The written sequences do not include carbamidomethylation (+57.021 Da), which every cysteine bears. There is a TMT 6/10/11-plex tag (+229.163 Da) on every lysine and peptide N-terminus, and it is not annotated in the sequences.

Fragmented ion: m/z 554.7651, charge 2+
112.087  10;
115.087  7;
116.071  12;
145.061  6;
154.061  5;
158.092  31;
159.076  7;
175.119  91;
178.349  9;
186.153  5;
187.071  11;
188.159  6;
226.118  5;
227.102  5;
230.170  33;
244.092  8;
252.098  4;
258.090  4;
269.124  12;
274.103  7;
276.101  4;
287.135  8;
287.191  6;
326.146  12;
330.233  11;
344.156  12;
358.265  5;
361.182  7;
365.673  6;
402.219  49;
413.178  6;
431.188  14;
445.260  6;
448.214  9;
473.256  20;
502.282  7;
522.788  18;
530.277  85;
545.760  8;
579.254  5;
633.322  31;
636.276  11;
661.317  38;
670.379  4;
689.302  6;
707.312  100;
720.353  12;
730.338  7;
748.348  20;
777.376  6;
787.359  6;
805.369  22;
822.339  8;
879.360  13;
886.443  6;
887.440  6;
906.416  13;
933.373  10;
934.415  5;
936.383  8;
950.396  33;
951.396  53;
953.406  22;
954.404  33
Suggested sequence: GDAGMSGER
Match confidence: 0.99
Runners-up: -
Modified residues: only the fixed ones | Mass error: -2.3 ppm | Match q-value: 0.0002 | Residues the ladder does not order: none
Matched peaks: 707.31 = y7 | 175.12 = y1 | 530.28 = b4 | 402.22 = b2 | 661.32 = b5 | 230.17 = intact tag | 158.09 = y1-NH3 | 633.32 = a5 | 805.37 = b7 | 748.35 = b6 | 473.26 = b3 | 431.19 = y4-NH3 | 906.42 = a8 | 720.35 = a6 | 344.16 = y3-NH3 | 636.28 = y6 | 187.07 = internal DA | 112.09 = imm R-NH3 | 448.21 = y4 | 244.09 = internal DAG | 822.34 = y8 | 287.14 = y2-NH3 | 545.76 = p-H2O++ | 159.08 = internal DA-CO | 274.10 = internal SGE | 361.18 = y3 | 502.28 = a4 | 730.34 = b6-H2O | 689.30 = y7-H2O | 787.36 = b7-H2O | 287.19 = b1 | 145.06 = internal SG | 777.38 = a7 | 445.26 = a3 | 934.42 = b8 | 579.25 = y5 | 258.09 = internal GMS-H2O | 276.10 = internal GMS

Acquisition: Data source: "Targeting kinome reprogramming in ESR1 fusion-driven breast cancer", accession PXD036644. Species in the dataset: Homo sapiens and Mus musculus. The sample: material: patient-derived xenograft tumor; clinical group: ER-positive breast cancer; fraction: 05. The digest was prepared with trypsin. MS instrument: LTQ Orbitrap | fragmentation: HCD.